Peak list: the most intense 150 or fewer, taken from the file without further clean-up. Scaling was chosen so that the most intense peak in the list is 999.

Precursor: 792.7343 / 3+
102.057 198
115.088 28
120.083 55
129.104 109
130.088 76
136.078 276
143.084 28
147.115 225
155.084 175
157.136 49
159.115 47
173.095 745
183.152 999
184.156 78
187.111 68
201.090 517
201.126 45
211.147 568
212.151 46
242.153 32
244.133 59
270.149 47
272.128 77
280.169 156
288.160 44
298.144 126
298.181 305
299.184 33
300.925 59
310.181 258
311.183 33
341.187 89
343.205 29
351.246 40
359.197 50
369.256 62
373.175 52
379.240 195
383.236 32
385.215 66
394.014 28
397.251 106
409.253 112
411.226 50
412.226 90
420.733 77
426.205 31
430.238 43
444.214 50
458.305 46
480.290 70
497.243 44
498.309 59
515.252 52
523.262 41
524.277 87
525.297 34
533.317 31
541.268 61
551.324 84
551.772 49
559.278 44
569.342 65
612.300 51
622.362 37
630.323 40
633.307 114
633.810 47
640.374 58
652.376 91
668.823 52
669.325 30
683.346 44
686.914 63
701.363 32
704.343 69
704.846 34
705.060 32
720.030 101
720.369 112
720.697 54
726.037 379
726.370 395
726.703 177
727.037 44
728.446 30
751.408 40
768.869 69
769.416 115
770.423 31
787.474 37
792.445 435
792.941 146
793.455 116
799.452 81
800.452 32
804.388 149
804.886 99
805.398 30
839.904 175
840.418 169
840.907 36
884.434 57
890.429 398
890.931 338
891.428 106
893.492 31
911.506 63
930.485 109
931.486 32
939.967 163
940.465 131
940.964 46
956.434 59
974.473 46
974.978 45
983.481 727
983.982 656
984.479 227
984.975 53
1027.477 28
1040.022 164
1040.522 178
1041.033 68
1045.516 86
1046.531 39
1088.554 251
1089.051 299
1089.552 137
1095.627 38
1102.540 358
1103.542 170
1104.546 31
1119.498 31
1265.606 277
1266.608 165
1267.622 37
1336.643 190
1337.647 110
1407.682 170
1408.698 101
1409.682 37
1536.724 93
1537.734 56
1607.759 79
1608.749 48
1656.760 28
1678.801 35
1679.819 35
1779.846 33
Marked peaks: y1 +K (147.115); y2 +Y (310.181); y3 +V (409.253); y4 +D (524.277); y5 +K (652.376); y6 +F (799.452); y7 +M (930.485); y8 +D (1045.516); y8^2+ (523.262); y9 +G (1102.540); y9^2+ (551.772); y10 +Y (1265.606); y10^2+ (633.307); y11 +A (1336.643); y11^2+ (668.823); y12 +A (1407.682); y12^2+ (704.343); y13 +E (1536.724); y13^2+ (768.869); y14 +A (1607.759); y14^2+ (804.388); y15 +A (1678.801); y15^2+ (839.904); y16 +T (1779.846); y16^2+ (890.429); y17^2+ +V (939.967); y18^2+ +S (983.481); y19^2+ +L (1040.022); y20^2+ +P (1088.554); y20^3+ (726.037); b2 +AE (201.090); b3 +P (298.144); b4 +L (411.226); b8 (769.416); y1-H2O (129.104); y1-NH3 (130.088); y18-H2O^2+ (974.473); b8-H2O (751.408); a2 (173.095); a3 (270.149); a4 (383.236); int. AA-CO (115.088); int. AA (143.084); int. SV-CO (159.115); int. PL-CO (183.152); int. SV (187.111); int. LS (201.126); int. PL (211.147); int. KD (244.133); int. AAE (272.128); int. PLS-H2O (280.169); int. SVT (288.160); int. PLS (298.181); int. KDV (343.205); int. SVTA (359.197); int. TAAE (373.175); int. PLSV (397.251); Imm-E (102.057); Imm-F (120.083); Imm-Y (136.078); int. PL-CO iso1 (184.156); int. PL iso1 (212.151); int. PLS iso1 (299.184); y2 iso1 (311.183); y10^2+ iso1 (633.810); y11^2+ iso1 (669.325); y12^2+ iso1 (704.846); y20^3+ iso1 (726.370); y20^3+ iso2 (726.703); y20^3+ iso3 (727.037); b8 iso1 (770.423); y6 iso1 (800.452); y14^2+ iso1 (804.886); y16^2+ iso1 (890.931); y16^2+ iso2 (891.428); y7 iso1 (931.486); y17^2+ iso1 (940.465); y17^2+ iso2 (940.964); y18-H2O^2+ iso1 (974.978); y18^2+ iso1 (983.982); y18^2+ iso2 (984.479); y18^2+ iso3 (984.975); y19^2+ iso1 (1040.522); y19^2+ iso2 (1041.033); y20^2+ iso1 (1089.051); y20^2+ iso2 (1089.552); y9 iso1 (1103.542); y9 iso2 (1104.546); y10 iso1 (1266.608); y10 iso2 (1267.622); y11 iso1 (1337.647); y13 iso1 (1537.734); y14 iso1 (1608.749)
First choice: AEPLSVTAAEAAYGDMFKDVYK
Estimated confidence: 99%
Chemical formula: C107H162N24O35S; Bond coverage: 20 of 21; From protein: peptidylprolyl isomerase (BTBSAS_90081, A0A1D2KYS8); Residues: 197-218; Organism: Brochothrix thermosphacta

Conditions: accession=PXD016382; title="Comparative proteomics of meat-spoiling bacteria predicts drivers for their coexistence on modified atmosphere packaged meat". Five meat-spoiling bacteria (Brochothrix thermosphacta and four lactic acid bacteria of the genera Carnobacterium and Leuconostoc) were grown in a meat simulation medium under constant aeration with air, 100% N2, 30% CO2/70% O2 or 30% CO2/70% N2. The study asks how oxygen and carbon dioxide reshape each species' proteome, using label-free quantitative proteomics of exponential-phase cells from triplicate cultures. Recorded for this sample: material: bacterial cells; medium: meat simulation medium; time: exponential growth phase. Protein digestion was performed with trypsin. Instrument and fragmentation method: Q Exactive HF-X, HCD.